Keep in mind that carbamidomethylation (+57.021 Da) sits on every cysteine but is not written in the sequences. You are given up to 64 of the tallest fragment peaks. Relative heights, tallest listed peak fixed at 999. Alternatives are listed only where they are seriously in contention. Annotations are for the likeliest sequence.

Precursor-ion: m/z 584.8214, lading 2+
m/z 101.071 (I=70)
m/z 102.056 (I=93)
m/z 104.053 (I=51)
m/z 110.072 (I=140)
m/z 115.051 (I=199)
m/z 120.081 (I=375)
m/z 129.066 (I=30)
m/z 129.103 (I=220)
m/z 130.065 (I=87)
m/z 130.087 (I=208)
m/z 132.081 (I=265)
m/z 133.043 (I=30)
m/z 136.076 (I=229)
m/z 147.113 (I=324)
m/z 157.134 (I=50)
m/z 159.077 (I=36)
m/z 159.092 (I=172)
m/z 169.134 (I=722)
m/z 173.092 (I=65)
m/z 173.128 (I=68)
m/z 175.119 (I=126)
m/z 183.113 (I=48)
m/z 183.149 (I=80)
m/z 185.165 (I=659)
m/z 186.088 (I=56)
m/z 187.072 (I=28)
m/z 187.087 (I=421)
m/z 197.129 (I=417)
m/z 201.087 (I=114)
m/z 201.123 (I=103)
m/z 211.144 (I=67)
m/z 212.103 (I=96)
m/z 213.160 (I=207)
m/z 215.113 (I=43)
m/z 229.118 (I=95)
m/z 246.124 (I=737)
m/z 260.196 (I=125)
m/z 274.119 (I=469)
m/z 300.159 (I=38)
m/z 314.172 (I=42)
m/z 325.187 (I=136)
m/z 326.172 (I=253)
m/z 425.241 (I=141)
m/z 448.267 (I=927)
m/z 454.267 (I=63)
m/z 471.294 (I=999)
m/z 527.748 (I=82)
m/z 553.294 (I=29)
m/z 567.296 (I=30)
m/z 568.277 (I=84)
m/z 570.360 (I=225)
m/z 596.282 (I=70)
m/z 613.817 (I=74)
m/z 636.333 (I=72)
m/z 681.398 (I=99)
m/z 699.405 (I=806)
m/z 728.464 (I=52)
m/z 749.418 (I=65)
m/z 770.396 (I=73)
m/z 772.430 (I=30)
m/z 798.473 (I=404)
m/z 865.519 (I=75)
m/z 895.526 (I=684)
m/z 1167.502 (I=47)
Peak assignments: 102.056 [immonium E], 129.103 [y1-H2O], 130.087 [y1-NH3], 147.113 [y1], 159.092 [immonium W], 169.134 [internal-PV-CO], 197.129 [internal-PV], 201.123 [internal-VE-CO], 212.103 [internal-PN], 229.118 [internal-VE], 246.124 [a2], 260.196 [y2], 274.119 [b2], 325.187 [internal-PNI], 326.172 [internal-PVE], 425.241 [internal-PVEV], 448.267 [y8++], 454.267 [y4-NH3], 471.294 [y4], 570.360 [y5], 636.333 [internal-PVEVPN], 681.398 [y6-H2O], 699.405 [y6], 798.473 [y7], 895.526 [y8]
Sequence: SWPVEVPNIK
Match probability: 0.99
Mods: none | Formula: C55H85N13O15 | Monoisotopic mass: 1167.6288 Da | Bonds covered: 7 of 9 | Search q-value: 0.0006 | Protein: Enhancer of mRNA-decapping protein 4 (EDC4, A0A1D5P1Q3) | Protein's organism: Gallus gallus | Residues the ladder does not order: S1-W2, P7-N8

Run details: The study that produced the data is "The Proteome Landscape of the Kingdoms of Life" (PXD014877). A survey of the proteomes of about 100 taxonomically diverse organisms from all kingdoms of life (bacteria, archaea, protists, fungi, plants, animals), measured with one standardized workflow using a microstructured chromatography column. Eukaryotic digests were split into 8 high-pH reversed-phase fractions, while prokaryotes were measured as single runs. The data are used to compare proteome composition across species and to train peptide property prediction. The sample: organism: Gallus gallus; fraction: high-pH fraction 7. Proteins were cut into peptides with trypsin. The fragmentation method was HCD, and the measurements were made on Q Exactive.